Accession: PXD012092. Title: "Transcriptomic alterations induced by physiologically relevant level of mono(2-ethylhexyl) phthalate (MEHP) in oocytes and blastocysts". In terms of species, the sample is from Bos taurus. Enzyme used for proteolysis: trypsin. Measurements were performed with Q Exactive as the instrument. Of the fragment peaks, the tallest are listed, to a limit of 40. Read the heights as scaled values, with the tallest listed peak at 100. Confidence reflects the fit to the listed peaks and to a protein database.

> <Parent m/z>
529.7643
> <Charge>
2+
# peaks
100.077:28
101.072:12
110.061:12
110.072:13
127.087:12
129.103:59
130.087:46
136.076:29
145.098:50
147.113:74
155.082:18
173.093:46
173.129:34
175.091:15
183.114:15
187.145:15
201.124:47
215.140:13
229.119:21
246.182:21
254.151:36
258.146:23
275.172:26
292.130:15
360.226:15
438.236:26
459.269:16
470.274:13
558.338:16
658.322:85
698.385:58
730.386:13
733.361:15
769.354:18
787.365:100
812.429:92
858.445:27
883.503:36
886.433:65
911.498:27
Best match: ATVEGYYQK (0.99)
Chemical formula: C48H71N11O16; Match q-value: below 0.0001; From protein: Phosphoacetylglucosamine mutase (PGM3, A0A3Q1LUV2); Protein positions: 359-367; Organism: Bos taurus; Measured neutral mass: 1057.514 Da
Annotation: imm. Q (101.072), y1-H2O (129.103), y1-NH3 (130.087), imm. Y (136.076), a2 (145.098), y1 (147.113), b2-H2O (155.082), b2 (173.093), int(TV-CO) (173.129), int(TV-H2O) (183.114), int(TV) (201.124), int(VE) (229.119), b3-H2O (254.151), y2-NH3 (258.146), y2 (275.172), int(YQ) (292.130), y3 (438.236), y5 (658.322), y6-H2O (769.354), y6 (787.365), y7 (886.433)